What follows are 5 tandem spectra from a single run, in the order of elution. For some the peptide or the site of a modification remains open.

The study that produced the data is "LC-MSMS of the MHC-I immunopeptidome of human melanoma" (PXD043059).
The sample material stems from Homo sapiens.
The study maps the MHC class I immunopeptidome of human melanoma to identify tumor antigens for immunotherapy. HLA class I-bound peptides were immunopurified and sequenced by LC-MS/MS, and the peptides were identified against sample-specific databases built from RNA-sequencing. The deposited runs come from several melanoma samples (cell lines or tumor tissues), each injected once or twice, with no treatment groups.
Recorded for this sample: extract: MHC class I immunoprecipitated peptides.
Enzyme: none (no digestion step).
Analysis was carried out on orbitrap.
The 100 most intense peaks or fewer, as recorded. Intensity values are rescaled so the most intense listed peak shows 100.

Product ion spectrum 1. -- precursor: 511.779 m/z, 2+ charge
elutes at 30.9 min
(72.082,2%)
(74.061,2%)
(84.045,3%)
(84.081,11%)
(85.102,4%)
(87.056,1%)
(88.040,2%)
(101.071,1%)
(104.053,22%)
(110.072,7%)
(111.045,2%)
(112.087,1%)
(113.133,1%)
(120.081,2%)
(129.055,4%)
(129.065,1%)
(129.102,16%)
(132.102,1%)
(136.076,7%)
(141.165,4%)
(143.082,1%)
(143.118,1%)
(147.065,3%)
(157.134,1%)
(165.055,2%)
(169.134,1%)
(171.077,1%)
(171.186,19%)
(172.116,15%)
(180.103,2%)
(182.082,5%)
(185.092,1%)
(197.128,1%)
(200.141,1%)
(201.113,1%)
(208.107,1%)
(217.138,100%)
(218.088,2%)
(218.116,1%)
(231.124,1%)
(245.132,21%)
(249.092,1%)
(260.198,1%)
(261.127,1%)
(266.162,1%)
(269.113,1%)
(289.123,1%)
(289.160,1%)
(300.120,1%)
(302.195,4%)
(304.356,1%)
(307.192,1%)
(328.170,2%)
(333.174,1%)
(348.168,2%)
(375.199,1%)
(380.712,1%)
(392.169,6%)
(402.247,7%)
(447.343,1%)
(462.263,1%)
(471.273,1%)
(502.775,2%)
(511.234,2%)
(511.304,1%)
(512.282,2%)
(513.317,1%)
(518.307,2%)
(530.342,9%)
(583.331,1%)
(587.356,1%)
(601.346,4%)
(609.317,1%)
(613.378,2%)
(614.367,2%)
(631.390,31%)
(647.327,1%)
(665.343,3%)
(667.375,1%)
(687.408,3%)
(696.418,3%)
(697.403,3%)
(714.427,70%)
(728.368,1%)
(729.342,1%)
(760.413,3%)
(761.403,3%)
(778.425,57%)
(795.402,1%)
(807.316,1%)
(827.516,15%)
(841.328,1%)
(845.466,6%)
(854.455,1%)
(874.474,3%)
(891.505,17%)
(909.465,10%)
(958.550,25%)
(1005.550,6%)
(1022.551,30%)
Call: no peptide assigned

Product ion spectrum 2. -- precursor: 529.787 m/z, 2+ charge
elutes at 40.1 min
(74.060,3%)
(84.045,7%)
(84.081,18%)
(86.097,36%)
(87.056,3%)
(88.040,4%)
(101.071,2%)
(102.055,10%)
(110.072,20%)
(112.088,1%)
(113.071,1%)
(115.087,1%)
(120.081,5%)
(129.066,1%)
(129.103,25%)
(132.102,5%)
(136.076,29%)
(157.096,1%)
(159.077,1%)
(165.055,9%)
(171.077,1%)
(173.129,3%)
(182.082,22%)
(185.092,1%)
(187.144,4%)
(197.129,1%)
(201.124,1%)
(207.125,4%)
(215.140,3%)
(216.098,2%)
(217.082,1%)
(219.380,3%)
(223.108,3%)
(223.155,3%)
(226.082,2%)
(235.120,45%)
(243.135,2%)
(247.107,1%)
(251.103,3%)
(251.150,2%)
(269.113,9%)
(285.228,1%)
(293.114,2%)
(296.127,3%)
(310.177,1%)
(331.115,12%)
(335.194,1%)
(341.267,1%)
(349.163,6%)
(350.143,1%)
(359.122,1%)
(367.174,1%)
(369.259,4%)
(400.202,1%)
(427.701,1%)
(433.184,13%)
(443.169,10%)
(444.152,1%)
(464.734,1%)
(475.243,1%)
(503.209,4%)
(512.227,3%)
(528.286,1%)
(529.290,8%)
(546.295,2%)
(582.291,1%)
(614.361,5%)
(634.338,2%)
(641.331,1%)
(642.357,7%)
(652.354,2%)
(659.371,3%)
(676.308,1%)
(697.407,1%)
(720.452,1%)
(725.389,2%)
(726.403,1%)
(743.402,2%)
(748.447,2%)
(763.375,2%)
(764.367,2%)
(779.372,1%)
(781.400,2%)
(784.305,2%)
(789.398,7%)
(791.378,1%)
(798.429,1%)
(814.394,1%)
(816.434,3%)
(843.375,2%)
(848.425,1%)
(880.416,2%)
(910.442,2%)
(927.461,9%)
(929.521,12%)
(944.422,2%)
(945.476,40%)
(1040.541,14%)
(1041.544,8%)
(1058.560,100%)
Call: unknown

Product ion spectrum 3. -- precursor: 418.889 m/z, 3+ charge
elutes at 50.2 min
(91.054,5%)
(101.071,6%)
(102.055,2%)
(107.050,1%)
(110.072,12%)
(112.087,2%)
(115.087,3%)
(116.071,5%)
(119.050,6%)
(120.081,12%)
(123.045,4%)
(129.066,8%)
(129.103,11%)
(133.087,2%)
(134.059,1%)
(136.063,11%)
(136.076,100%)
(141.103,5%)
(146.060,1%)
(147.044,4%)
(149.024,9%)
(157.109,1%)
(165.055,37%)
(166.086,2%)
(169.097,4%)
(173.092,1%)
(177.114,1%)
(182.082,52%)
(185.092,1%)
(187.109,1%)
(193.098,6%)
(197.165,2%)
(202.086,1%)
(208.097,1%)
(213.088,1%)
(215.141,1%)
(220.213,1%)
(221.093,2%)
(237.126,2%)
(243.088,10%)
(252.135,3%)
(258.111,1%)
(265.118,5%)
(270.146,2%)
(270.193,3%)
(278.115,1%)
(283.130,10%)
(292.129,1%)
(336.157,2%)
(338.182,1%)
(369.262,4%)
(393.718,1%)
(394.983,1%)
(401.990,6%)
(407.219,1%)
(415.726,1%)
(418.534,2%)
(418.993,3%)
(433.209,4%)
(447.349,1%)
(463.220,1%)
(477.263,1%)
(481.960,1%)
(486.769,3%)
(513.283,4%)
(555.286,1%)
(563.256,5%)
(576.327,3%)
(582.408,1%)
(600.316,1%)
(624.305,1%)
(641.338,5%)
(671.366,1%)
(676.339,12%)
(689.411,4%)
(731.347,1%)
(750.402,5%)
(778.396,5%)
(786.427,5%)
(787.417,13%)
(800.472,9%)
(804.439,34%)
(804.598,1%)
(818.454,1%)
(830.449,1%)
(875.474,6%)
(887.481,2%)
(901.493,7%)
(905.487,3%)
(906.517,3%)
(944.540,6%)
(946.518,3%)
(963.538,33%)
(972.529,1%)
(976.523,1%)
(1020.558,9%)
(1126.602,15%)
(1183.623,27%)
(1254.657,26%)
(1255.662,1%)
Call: KIRFGSDPATY
Est. probability: 0.95
PTMs: none
Explained intensity: 48%
Bonds covered: 5 of 10
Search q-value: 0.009
What each peak is:
112.09 imm(R-NH3)
120.08 imm(F)
136.08 imm(Y)
141.10 int. PA-CO
169.10 int. PA
173.09 int. AT
182.08 y1
185.09 int. DP-CO
213.09 int. DP
252.14 int. PAT-H2O
265.12 y2-H2O
270.15 int. PAT
270.19 int. IR
283.13 y2
292.13 int. FGS
336.16 y3-H2O
393.72 b7-H2O(2+)
433.21 y4-H2O
486.77 b9(2+)
689.41 b6
786.43 b7-H2O
787.42 b7-NH3
804.44 b7
901.49 b8
944.54 a9
972.53 b9
1254.66 precursor
1255.66 precursor+i

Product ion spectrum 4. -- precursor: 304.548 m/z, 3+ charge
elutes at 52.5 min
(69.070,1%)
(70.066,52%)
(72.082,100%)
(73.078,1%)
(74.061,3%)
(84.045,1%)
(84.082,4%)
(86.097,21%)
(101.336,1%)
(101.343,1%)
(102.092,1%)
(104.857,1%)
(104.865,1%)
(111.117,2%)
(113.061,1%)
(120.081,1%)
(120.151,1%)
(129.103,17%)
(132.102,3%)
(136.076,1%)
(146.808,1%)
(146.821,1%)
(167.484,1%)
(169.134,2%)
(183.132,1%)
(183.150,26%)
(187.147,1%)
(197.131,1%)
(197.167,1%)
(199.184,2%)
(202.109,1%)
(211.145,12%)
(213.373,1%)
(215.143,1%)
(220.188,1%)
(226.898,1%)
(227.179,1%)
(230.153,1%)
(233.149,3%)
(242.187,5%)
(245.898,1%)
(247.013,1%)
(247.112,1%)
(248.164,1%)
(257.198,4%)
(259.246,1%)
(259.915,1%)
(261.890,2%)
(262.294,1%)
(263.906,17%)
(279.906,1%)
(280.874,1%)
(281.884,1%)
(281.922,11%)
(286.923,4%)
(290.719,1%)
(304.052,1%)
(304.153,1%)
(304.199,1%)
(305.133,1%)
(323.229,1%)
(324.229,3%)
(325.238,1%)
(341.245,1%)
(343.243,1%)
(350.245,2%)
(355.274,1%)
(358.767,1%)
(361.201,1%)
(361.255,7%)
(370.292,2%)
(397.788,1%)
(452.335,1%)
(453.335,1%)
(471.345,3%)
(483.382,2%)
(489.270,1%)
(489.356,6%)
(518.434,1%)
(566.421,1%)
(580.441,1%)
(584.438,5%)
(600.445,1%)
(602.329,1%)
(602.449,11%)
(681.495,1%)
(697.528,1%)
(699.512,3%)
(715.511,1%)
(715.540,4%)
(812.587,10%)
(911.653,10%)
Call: no peptide assigned

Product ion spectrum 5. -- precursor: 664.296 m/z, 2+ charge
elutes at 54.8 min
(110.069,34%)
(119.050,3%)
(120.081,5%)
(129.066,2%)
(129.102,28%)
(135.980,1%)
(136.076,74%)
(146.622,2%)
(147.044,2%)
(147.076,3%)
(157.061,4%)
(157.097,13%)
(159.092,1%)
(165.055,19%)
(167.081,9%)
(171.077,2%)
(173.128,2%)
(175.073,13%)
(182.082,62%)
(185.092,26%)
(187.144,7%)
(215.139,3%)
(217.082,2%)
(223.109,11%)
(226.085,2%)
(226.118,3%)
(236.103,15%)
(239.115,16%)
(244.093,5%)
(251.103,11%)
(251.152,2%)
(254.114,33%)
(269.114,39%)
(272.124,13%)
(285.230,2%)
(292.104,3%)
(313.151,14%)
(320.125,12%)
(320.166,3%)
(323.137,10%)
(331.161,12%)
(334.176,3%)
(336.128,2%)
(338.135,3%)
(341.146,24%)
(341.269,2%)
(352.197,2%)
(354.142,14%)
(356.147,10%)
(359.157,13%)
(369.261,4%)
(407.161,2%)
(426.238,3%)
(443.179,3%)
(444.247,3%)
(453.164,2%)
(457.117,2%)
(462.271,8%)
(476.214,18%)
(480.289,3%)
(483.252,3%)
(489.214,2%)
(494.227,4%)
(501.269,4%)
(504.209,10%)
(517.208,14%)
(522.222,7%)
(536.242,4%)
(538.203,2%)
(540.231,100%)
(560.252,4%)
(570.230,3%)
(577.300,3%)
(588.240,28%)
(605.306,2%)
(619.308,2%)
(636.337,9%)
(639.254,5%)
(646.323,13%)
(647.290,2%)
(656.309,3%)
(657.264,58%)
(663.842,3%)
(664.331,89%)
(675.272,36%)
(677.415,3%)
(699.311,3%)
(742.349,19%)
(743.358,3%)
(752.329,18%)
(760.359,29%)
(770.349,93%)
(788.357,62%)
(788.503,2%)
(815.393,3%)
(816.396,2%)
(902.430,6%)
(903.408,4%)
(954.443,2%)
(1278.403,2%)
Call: no reliable match